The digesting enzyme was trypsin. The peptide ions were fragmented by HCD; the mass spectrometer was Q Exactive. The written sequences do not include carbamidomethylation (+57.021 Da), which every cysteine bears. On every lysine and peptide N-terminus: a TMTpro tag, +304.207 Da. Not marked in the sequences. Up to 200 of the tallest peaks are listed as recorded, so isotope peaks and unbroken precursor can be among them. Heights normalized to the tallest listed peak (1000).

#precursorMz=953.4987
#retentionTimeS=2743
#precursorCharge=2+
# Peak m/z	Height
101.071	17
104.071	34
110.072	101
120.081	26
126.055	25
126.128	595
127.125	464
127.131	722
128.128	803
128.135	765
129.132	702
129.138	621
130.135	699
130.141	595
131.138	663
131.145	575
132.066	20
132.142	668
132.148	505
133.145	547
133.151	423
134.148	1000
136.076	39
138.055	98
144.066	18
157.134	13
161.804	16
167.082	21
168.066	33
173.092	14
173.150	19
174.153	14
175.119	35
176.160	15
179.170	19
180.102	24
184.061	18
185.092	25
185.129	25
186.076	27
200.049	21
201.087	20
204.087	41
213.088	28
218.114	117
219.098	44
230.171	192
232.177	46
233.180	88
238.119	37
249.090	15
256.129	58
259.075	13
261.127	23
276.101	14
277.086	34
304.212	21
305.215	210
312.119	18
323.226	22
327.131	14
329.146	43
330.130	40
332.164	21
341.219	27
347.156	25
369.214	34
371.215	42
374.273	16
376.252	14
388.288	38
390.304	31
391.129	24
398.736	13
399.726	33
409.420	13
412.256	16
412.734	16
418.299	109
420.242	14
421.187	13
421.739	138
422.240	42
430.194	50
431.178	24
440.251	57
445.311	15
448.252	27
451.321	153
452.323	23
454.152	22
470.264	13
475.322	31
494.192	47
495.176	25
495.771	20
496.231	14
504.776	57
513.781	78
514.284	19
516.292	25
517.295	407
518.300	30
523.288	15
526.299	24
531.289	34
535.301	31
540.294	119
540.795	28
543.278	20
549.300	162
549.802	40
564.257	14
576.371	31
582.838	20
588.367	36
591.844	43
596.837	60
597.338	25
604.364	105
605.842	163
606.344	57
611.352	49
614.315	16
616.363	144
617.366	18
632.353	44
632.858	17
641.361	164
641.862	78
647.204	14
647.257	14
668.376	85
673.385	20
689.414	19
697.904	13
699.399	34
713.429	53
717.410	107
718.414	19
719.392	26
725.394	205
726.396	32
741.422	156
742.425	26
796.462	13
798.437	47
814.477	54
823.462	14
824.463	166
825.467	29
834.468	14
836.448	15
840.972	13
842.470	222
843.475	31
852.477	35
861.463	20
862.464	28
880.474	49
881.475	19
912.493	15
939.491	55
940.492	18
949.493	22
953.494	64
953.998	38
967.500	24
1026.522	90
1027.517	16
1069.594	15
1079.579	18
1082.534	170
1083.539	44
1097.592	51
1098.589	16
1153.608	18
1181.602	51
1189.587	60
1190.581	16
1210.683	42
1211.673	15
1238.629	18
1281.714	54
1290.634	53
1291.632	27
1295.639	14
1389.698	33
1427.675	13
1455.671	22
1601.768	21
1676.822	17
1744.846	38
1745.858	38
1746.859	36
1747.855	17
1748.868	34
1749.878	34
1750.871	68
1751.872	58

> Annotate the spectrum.
451.321 [y1], 611.352 [y2], 668.376 [y3], 725.394 [y4], 824.463 [y5], 939.491 [y6], 1026.522 [y7], 1189.587 [y8], 1290.634 [y9], 1389.698 [y10], 517.295 [b2], 616.363 [b3], 717.410 [b4], 880.474 [b5], 967.500 [b6], 1082.534 [b7], 1181.602 [b8], 1238.629 [b9], 1295.639 [b10], 1455.671 [b11], 699.399 [b4-H2O], 862.464 [b5-H2O], 949.493 [b6-H2O], 374.273 [a1], 588.367 [a3], 689.414 [a4], 852.477 [a5], 1153.608 [a8], 1427.675 [a11], 953.494 [p++], 329.146 [internal DVGG], 136.076 [imm Y], 305.215 [whole tag], 126.128 [reporter ion], 127.125 [reporter ion], 127.131 [reporter ion], 128.128 [reporter ion], 128.135 [reporter ion], 129.132 [reporter ion], 129.138 [reporter ion], 130.135 [reporter ion], 130.141 [reporter ion], 131.138 [reporter ion], 131.145 [reporter ion], 132.142 [reporter ion], 132.148 [reporter ion], 133.145 [reporter ion], 133.151 [reporter ion], 134.148 [reporter ion], 452.323 [y1 13C], 518.300 [b2 13C], 617.366 [b3 13C], 718.414 [b4 13C], 726.396 [y4 13C], 825.467 [y5 13C], 881.475 [b5 13C], 940.492 [y6 13C], 953.998 [p++ 13C], 1027.517 [y7 13C], 1083.539 [b7 13C], 1190.581 [y8 13C], 1291.632 [y9 13C]

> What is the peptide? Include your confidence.
#1 PDVTYSDVGGCK (99%)

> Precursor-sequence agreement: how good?
The calculated value is m/z 953.4972, and the resulting error is +1.5 ppm.